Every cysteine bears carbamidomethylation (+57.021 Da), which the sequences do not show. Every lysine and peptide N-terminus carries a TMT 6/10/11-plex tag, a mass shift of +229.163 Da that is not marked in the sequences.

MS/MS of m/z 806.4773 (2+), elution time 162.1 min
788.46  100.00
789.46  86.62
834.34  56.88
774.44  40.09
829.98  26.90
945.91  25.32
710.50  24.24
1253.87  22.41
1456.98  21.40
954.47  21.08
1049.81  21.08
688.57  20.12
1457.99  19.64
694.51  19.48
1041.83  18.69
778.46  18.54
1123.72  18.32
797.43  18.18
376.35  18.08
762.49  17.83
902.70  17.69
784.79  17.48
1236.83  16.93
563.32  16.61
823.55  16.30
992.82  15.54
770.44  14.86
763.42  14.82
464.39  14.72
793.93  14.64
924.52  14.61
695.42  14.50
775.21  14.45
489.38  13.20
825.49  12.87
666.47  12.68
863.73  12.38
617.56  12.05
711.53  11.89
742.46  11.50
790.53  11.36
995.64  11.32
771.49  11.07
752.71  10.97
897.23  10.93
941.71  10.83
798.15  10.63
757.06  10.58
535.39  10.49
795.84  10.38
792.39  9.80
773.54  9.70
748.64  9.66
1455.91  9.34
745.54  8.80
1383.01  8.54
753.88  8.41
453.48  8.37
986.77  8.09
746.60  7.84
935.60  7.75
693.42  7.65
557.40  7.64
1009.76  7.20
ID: EGFFLTAQLK
Match confidence: near certain, 99%
Modifications: only the fixed ones
Molecular formula: C71[13C]8H124N14[15N]2O19
Error: -2.3 ppm
Matched intensity: 24%
Bond coverage: 8 of 9
Protein: Thrombospondin-2 (Thbs2, Q03350)
Protein positions: 82-91
Taxon: Mus musculus
Order not shown by the fragments: G2-F3
Fragment ions:
m/z 710.50: b4
m/z 1253.87: y9
m/z 1049.81: y7
m/z 688.57: y4
m/z 1123.72: b8
m/z 376.35: y1
m/z 902.70: y6
m/z 1236.83: b9
m/z 563.32: b3
m/z 823.55: b5
m/z 924.52: b6
m/z 489.38: y2
m/z 617.56: y3
m/z 711.53: b4 13C
m/z 995.64: b7
m/z 535.39: a3
m/z 693.42: b4-17

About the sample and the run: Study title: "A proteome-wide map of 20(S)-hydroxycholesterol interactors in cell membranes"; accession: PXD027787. Species of origin: Mus musculus. The protein sample was treated with trypsin for digestion. Note that fragmentation was by CID. Fragment m/z values are accurate only to about 0.5.